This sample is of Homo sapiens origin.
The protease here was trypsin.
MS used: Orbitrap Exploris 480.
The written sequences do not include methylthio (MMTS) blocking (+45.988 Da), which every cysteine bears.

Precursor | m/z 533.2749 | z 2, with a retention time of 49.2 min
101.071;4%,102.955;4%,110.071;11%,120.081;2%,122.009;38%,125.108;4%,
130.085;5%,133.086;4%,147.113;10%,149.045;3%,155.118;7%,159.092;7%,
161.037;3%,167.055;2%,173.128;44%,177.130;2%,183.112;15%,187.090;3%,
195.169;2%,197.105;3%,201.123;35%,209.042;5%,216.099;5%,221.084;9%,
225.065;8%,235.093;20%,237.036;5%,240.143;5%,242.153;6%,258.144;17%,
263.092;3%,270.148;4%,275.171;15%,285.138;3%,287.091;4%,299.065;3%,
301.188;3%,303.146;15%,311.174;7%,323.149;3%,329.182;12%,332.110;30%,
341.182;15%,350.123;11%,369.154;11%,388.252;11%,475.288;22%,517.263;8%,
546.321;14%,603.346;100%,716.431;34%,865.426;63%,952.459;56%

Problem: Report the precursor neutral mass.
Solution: 1064.535 Da; that is (m/z − 1.00728) times 2.

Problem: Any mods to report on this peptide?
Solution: No modifications to list.

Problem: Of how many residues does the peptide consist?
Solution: 10 amino acid residues.

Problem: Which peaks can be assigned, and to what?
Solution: 147.113: y1 +K, 275.171: y2 +Q, 388.252: y3 +L, 475.288: y4 +S, 546.321: y5 +A, 603.346: y6 +G, 716.431: y7 +L, 865.426: y8 +C, 952.459: y9 +S, 201.123: b2 +LS, 350.123: b3 +C, 130.085: y1-NH3, 258.144: y2-NH3, 183.112: b2-H2O, 332.110: b3-H2O, 173.128: a2, 209.042: int(SC-CO), 216.099: int(GAS), 237.036: int(SC), 329.182: int(SLQ), 101.071: imm Q

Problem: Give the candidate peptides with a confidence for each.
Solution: {"LSCLGASLQK": "confident"}

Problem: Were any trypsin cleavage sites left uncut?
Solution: None.

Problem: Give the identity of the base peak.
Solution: m/z: 603.346 | Ion: y6 | Description: the last 6 residues (GASLQK), charge 1+

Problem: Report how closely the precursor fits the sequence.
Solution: m/z (calc) = 533.2752; error = -0.6 ppm.

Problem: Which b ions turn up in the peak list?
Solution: b2 and b3.